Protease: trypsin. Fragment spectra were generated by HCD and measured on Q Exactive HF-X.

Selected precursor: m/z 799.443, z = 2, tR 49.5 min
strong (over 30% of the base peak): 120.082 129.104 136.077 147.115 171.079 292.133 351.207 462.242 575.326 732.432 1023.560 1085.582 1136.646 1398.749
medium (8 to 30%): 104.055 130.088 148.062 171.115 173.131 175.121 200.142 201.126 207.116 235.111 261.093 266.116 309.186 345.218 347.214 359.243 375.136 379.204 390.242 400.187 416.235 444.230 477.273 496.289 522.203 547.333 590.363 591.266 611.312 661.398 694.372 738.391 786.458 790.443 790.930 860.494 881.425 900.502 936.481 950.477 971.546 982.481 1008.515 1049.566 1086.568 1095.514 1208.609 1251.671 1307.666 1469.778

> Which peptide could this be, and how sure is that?
KAFDIYQAALSSGVK (confidence 99%)

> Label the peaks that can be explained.
147.115 = y1; 390.242 = y4; 477.273 = y5; 590.363 = y6; 661.398 = y7; 732.432 = y8; 860.494 = y9; 1023.560 = y10; 1136.646 = y11; 1251.671 = y12; 1398.749 = y13; 1469.778 = y14; 200.142 = b2; 347.214 = b3; 462.242 = b4; 575.326 = b5; 738.391 = b6; 1008.515 = b9; 129.104 = y1-H2O; 130.088 = y1-NH3; 444.230 = b4-H2O; 547.333 = a5; 790.443 = parent-H2O++; 790.930 = parent-NH3++; 173.131 = LS-CO internal; 201.126 = LS internal; 292.133 = YQ internal; 120.082 = immonium F; 136.077 = immonium Y

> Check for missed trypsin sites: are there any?
1 in total, after K1.